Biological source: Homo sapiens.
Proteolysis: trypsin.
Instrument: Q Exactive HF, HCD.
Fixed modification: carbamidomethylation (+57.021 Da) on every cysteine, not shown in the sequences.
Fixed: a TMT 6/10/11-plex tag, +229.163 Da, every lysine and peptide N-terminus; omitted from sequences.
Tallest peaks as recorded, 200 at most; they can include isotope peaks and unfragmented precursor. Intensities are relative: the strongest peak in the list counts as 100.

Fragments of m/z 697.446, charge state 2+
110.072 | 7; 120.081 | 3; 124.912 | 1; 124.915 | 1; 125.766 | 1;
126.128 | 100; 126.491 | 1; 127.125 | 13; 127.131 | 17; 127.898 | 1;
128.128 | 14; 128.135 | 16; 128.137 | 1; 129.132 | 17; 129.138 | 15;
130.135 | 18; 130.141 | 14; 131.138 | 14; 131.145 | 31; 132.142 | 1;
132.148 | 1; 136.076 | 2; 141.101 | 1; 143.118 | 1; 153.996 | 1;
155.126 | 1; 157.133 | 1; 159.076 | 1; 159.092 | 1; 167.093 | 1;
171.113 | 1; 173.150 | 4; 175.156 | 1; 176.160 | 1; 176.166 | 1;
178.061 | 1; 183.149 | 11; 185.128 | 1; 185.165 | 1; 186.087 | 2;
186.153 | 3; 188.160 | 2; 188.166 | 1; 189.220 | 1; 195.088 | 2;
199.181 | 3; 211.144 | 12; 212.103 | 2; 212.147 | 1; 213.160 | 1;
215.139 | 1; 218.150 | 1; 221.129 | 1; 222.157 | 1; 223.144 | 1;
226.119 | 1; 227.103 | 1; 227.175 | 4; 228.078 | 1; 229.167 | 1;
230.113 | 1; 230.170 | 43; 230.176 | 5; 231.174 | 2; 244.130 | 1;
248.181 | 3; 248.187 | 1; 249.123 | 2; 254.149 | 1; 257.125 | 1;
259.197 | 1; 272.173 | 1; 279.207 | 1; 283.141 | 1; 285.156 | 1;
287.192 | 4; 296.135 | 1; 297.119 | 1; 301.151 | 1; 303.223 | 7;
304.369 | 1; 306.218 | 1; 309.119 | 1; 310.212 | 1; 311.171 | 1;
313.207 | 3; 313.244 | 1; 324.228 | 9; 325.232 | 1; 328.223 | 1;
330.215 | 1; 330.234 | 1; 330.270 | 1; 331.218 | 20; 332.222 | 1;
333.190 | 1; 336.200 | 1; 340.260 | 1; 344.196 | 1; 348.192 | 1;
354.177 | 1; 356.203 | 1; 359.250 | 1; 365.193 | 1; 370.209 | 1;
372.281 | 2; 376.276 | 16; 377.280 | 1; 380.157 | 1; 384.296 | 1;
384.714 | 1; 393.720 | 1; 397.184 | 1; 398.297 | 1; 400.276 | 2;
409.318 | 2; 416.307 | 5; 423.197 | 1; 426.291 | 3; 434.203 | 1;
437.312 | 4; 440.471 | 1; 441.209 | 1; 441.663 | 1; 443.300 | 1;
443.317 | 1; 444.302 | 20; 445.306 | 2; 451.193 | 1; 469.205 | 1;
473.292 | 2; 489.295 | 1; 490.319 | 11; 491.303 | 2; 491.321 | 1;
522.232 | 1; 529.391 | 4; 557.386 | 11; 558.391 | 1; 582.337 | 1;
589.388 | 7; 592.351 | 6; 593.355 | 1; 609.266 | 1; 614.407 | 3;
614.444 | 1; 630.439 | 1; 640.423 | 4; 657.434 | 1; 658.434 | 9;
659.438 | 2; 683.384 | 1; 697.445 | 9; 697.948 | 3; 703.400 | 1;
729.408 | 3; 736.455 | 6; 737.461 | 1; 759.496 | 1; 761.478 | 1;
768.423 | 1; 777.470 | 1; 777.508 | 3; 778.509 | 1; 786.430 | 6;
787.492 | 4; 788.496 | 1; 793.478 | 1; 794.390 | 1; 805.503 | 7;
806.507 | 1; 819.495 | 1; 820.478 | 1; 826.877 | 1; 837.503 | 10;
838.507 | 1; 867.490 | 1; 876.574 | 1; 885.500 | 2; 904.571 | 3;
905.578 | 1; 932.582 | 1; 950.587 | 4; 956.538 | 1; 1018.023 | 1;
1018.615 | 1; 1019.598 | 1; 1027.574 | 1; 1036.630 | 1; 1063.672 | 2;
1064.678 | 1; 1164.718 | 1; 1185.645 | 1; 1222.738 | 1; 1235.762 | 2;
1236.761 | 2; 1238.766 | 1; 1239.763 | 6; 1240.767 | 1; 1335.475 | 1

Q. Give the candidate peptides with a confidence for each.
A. TLITFVNK
Conf.: very strong

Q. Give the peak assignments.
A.
m/z 120.081: F immonium
m/z 126.128: reporter
m/z 127.125: reporter
m/z 127.131: reporter
m/z 128.128: reporter
m/z 128.135: reporter
m/z 128.137: reporter
m/z 129.132: reporter
m/z 129.138: reporter
m/z 130.135: reporter
m/z 130.141: reporter
m/z 131.138: reporter
m/z 131.145: reporter
m/z 132.142: reporter 13C
m/z 132.148: reporter 13C
m/z 199.181: int LI-CO
m/z 215.139: int IT
m/z 221.129: int TF-CO
m/z 227.175: int LI
m/z 230.170: whole tag
m/z 231.174: whole tag 13C
m/z 249.123: int TF
m/z 303.223: a1
m/z 310.212: int LIT-H2O
m/z 328.223: int LIT
m/z 331.218: b1
m/z 332.222: b1 13C
m/z 348.192: int TFV
m/z 359.250: y1-NH3
m/z 376.276: y1
m/z 377.280: y1 13C
m/z 416.307: a2
m/z 426.291: b2-H2O
m/z 444.302: b2
m/z 445.306: b2 13C
m/z 473.292: y2-NH3
m/z 490.319: y2
m/z 491.321: y2 13C
m/z 529.391: a3
m/z 557.386: b3
m/z 558.391: b3 13C
m/z 589.388: y3
m/z 630.439: a4
m/z 640.423: b4-H2O
m/z 658.434: b4
m/z 659.438: b4 13C
m/z 697.445: precursor++
m/z 697.948: precursor++ 13C
m/z 736.455: y4
m/z 737.461: y4 13C
m/z 777.508: a5
m/z 778.509: a5 13C
m/z 787.492: b5-H2O
m/z 788.496: b5-H2O 13C
m/z 805.503: b5
m/z 806.507: b5 13C
m/z 819.495: y5-H2O
m/z 820.478: y5-NH3
m/z 837.503: y5
m/z 838.507: y5 13C
m/z 876.574: a6
m/z 904.571: b6
m/z 905.578: b6 13C
m/z 932.582: y6-H2O
m/z 950.587: y6
m/z 1018.615: b7
m/z 1063.672: y7
m/z 1064.678: y7 13C

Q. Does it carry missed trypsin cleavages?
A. No, none.

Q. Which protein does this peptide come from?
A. Alpha-parvin (PARVA, Q9NVD7), residues 267 to 274.

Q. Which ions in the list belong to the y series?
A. y1, y2, y3, y4, y5, y6 and y7.